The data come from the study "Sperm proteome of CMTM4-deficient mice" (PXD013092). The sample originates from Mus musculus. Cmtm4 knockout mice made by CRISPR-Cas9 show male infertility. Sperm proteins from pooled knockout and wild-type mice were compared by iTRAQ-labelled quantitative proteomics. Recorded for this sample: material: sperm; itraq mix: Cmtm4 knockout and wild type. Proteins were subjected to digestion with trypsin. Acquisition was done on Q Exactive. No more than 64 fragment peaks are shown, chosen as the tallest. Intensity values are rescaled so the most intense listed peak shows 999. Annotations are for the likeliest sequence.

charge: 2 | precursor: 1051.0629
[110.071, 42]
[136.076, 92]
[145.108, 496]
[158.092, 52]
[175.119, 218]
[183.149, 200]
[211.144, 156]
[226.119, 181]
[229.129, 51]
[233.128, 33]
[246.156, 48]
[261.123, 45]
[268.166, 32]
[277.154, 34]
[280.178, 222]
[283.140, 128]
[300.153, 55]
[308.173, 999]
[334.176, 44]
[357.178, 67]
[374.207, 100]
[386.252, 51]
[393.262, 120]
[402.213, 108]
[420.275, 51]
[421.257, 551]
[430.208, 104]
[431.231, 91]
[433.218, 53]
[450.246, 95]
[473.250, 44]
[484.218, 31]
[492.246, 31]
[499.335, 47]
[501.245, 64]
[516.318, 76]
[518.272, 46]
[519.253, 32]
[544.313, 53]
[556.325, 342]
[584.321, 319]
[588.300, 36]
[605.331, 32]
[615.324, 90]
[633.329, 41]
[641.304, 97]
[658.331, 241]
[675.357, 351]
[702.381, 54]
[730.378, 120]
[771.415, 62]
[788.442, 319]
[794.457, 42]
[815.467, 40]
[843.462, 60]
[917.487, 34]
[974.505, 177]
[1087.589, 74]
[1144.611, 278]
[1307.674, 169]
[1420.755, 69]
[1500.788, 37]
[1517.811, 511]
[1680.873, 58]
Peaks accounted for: 175.119 [y1+] | 246.156 [y2+] | 450.246 [y4+] | 675.357 [y6+] | 788.442 [y7+] | 917.487 [y8+] | 974.505 [y9+] | 1087.589 [y10+] | 1144.611 [y11+] | 1307.674 [y12+] | 1420.755 [y13+] | 1517.811 [y14+] | 1680.873 [y15+] | 308.173 [b1+] | 421.257 [b2+] | 584.321 [b3+] | 794.457 [b5+] | 158.092 [y1-NH3+] | 229.129 [y2-NH3+] | 433.218 [y4-NH3+] | 658.331 [y6-NH3+] | 771.415 [y7-NH3+] | 1500.788 [y14-NH3+] | 280.178 [a1+] | 393.262 [a2+] | 556.325 [a3+] | 183.149 [internal PL-CO] | 211.144 [internal PL] | 226.119 [internal PQ] | 233.128 [internal YP-CO] | 261.123 [internal YP] | 277.154 [internal LY] | 283.140 [internal PQG] | 300.153 [internal LGE] | 334.176 [internal LYG] | 357.178 [internal GLGE] | 374.207 [internal LYP] | 430.208 [internal PQGF] | 431.231 [internal PLYG] | 501.245 [internal PQGFA] | 544.313 [internal PLYGL] | 136.076 [imm(Y)] | 145.108 [cleaved tag]
Interpretation: (itraq4)-YLYPLYGLGELPQGFAR (confidence 99%)
PTMs: an iTRAQ 4-plex tag on the N-terminus
Molecular formula: C99[13C]3H149N22[15N]O25
Calculated monoisotopic mass: 2100.1166 Da
Share of listed intensity explained: 86%
Observed mass: 2100.111 Da
Specificity: one end was not made by the enzyme
Order taken from the database: P12-Q13, G14-F15